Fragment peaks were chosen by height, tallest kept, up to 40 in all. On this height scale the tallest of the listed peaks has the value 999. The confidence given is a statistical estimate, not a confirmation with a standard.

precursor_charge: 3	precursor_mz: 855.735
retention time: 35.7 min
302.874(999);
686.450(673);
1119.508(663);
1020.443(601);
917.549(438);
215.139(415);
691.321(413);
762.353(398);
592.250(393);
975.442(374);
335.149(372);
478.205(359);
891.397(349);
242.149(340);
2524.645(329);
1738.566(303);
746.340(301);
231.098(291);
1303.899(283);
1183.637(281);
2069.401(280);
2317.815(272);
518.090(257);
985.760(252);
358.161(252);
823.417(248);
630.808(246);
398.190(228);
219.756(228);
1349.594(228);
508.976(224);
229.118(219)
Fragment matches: y2+ +C[Carbamidomethyl]R 335.149 | y4+ +QE 592.250 | y5+ +V 691.321 | y6+ +A 762.353 | y7+ +E 891.397 | y8+ +E 1020.443 | y9+ +V 1119.508 | y11+ +TE 1349.594 | b6+ 746.340 | b8+ +TQ 975.442 | int EVE 358.161
Peptide candidates:
1) [Acetyl]-KMESDLTQLQTEVEEAVQEC[Carbamidomethyl]R 0.55
2) K[Acetyl]MESDLTQLQTEVEEAVQEC[Carbamidomethyl]R 0.45
Protein match: Myosin-6 (Myh6, Q02566)
Position in protein: 1731-1751
Organism: Mus musculus

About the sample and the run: Organism(s): Mus musculus. Sample conditions: treatment: IgG control pull-down. Digestion: trypsin. Peptides were fragmented with HCD and the spectra were recorded on Q Exactive.